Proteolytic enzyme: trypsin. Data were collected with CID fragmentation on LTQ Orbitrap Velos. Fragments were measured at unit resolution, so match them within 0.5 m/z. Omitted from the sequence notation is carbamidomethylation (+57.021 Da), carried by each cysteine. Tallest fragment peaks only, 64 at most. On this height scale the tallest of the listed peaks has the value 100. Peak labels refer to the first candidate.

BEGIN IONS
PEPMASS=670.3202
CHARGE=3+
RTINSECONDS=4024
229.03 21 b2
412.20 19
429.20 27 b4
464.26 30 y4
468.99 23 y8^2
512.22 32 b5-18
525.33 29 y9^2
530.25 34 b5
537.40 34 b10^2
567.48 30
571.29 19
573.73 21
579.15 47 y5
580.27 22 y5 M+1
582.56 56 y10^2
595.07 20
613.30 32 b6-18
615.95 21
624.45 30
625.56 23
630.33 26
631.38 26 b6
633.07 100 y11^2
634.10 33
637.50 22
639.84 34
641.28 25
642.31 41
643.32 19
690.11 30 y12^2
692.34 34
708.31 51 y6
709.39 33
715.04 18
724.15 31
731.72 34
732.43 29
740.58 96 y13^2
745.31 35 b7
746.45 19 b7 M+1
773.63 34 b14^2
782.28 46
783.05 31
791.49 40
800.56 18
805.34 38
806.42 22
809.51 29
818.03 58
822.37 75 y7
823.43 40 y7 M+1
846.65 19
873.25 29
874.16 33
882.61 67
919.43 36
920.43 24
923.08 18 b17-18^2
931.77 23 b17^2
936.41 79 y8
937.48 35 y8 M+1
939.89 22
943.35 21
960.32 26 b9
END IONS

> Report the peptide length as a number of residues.
It has 18 residues.

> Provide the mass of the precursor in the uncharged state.
It comes to 2007.939 Da, via (m/z − 1.00728) × 3.

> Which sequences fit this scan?
1. LDEATTNTNLNNEDFGLK - very high

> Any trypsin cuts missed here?
No, none.